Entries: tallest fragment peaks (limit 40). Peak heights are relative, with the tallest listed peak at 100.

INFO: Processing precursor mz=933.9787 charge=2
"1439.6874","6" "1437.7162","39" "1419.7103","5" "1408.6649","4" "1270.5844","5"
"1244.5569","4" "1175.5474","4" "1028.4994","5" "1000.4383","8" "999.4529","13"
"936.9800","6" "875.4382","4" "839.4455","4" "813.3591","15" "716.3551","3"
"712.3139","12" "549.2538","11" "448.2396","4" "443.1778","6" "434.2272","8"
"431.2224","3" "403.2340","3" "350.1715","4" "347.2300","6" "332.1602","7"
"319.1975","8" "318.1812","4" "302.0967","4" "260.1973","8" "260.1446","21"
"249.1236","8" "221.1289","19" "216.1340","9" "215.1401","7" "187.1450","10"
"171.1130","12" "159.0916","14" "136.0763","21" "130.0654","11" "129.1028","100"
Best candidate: VAMKPSEEGVSEYLSKL
Certainty: probable
Mods: none
Chemical formula: C82H135N19O28S
Calculated monoisotopic mass: 1865.9445 Da
Explained intensity: 25%
Backbone bonds with an ion: 5 of 16
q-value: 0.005
From protein: 2-Cys peroxiredoxin (tpx1, Q9N699)
Location: 179-195
Measured neutral mass: 1865.943 Da
Residues the ladder does not order: V1-A2, M3-K4, P5-V10, S11-L14, K16-L17
What each peak is: y2 260.20; y3 347.23; y7 839.45; y13 1437.72; b2 171.11; b10 1028.50; y13-H2O 1419.71; y16-H2O(2+) 875.44; internal PSEE 443.18; immonium Y 136.08

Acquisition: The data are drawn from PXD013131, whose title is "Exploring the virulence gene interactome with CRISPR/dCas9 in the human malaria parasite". The sample under study is from Plasmodium falciparum 3D7. The study identifies proteins associated with var virulence gene regulatory elements in Plasmodium falciparum by targeting a tagged, catalytically inactive Cas9 to var promoters or introns, cross-linking, and immunoprecipitating chromatin for label-free proteomics. A non-targeted dCas9 strain served as background control, with replicate immunoprecipitations per strain. Sample conditions: strain: 3D7. Proteolysis: trypsin. Spectra from Q Exactive HF-X, fragmentation method HCD.